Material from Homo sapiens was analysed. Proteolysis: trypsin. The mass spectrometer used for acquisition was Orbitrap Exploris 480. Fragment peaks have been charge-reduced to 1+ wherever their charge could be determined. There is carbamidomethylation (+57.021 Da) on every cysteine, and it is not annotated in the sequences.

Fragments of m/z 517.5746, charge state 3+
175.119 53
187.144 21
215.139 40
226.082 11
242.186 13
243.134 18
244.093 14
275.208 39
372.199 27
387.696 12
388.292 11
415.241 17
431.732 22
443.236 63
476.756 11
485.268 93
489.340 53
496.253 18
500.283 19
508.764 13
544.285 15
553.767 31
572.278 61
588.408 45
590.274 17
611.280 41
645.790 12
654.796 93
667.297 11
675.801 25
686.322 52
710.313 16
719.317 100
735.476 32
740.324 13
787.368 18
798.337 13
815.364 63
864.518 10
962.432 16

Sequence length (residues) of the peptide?
Peptide length = 12 residues.

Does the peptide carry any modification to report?
Yes, the following: dioxidation on M4.

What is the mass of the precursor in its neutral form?
The calculation (m/z − 1.00728) × 3 returns 1549.702 Da.

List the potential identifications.
IEEM(diox)LENAERER (good)

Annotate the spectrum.
175.12 y1; 215.14 a2; 226.08 internal EN-H2O; 243.13 b2; 244.09 internal EN; 387.70 y6²⁺; 443.24 y3-NH3; 508.76 y8²⁺; 572.28 y4-NH3; 590.27 y9²⁺; 645.79 y10-H2O²⁺; 654.80 y10²⁺; 710.31 y11-H2O²⁺; 719.32 y11²⁺

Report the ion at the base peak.
That's y11²⁺ at m/z 719.317, in other words the last 11 residues (EEMLENAERER), charge 2+.

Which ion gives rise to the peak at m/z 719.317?
The signal at m/z 719.317 corresponds to y11²⁺, namely the last 11 residues (EEMLENAERER), charge 2+.